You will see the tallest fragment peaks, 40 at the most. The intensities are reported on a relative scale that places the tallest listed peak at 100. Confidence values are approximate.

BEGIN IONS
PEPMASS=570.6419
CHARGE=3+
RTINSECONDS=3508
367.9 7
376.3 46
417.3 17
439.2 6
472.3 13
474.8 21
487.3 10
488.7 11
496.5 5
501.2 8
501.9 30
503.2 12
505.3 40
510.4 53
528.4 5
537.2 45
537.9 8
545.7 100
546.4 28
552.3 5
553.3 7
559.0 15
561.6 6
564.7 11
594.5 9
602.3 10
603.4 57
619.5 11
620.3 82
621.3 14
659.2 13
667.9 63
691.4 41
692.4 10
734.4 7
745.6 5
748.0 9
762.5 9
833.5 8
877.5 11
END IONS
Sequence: NK(+229.16)FDVDAADEK(+229.16)
Posterior probability: 0.99
Runners-up: -
Modifications: a TMT 6/10/11-plex tag on K2 and a TMT 6/10/11-plex tag on K11
Calculated monoisotopic mass: 1708.9038 Da
Precursor error: +0.1 ppm
Explained intensity: 78%
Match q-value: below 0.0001
Neutral mass: 1708.904 Da
Identified fragments: 376.3 is y1+; 505.3 is y2+; 620.3 is y3+; 691.4 is y4+; 762.5 is y5+; 877.5 is y6+; 439.2 is y6++; 488.7 is y7++; 472.3 is b2+; 734.4 is b4+; 367.9 is b4++; 833.5 is b5+; 417.3 is b5++; 474.8 is b6++; 510.4 is b7++; 545.7 is b8++; 603.4 is b9++; 667.9 is b10++; 487.3 is y2-H2O+; 501.2 is b7-H2O++; 594.5 is b9-H2O++; 602.3 is y3-H2O+ or b3-NH3+; 619.5 is b3+ or y9++; 564.7 is precursor-H2O+++; 621.3 is y3+ isotope; 692.4 is y4+ isotope

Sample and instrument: The specimen is from Homo sapiens. Recorded for this sample: strain: SH-SY5Y; material: cell lysate; extract: streptavidin enrichment of probe-labelled proteins. Proteolysis was carried out with trypsin. Precursors were fragmented using CID; instrument: Orbitrap Fusion Lumos. Fragment masses are of low resolution, good to about 0.5 m/z.